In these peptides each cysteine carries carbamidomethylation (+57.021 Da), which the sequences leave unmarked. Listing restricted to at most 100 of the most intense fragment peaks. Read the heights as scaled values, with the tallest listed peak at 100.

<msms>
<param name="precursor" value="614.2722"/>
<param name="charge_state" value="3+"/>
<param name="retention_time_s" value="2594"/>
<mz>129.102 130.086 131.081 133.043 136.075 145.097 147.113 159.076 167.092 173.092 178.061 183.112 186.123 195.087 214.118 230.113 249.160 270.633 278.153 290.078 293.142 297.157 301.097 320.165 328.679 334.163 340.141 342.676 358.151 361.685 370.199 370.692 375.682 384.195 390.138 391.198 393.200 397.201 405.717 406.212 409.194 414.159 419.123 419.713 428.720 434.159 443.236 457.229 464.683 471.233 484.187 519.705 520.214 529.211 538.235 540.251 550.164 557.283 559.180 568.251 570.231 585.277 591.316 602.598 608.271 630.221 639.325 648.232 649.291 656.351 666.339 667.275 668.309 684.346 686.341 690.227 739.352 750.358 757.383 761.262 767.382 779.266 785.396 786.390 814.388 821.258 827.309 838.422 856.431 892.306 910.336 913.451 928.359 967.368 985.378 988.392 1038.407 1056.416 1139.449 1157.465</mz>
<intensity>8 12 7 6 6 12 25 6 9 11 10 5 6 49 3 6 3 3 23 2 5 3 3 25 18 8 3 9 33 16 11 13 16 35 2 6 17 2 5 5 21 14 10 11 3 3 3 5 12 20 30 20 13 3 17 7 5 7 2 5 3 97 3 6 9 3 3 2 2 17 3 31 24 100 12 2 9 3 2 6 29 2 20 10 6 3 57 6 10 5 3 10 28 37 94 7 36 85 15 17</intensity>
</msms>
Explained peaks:
147.11  y_1
278.15  y_2
409.19  y_3
538.24  y_4
667.28  y_5
827.31  y_6
414.16  y_6(2+)
928.36  y_7
464.68  y_7(2+)
985.38  y_8
1056.42  y_9
1157.47  y_10
195.09  b_2
358.15  b_3
471.23  b_4
585.28  b_5
293.14  b_5(2+)
684.35  b_6
342.68  b_6(2+)
785.40  b_7
393.20  b_7(2+)
856.43  b_8
428.72  b_8(2+)
913.45  b_9
457.23  b_9(2+)
129.10  y_1-H2O
130.09  y_1-NH3
967.37  y_8-H2O
484.19  y_8-H2O(2+)
1038.41  y_9-H2O
519.71  y_9-H2O(2+)
1139.45  y_10-H2O
570.23  y_10-H2O(2+)
340.14  b_3-H2O
568.25  b_5-NH3
666.34  b_6-H2O
334.16  b_6-NH3(2+)
767.38  b_7-H2O
384.20  b_7-H2O(2+)
838.42  b_8-H2O
419.71  b_8-H2O(2+)
167.09  a_2
557.28  a_5
656.35  a_6
608.27  precursor-H2O(3+)
131.08  internal GT-CO
145.10  internal TA-CO
159.08  internal GT
173.09  internal TA
186.12  internal NV-CO
214.12  internal NV
230.11  internal TAG
290.08  internal CE
391.20  internal YLN
419.12  internal CEE
550.16  internal CEEM
133.04  imm. C(cam)
136.08  imm. Y
Best match: GHYLNVTAGTCEEMMK
ID confidence: 0.99
Modified residues: only the fixed ones | Precursor error: -0.3 ppm | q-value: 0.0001 | Protein's organism: Synechocystis sp. | Neutral mass: 1839.795 Da | Order not fixed by the main ion series: G1-H2

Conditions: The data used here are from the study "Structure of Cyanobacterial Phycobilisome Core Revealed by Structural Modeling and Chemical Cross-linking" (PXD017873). Derived from Synechocystis sp. PCC 6803 substr. GT-S. The sample: treatment: BS3 chemical cross-linking. Protein cleavage by trypsin. The spectra were recorded on Q Exactive HF.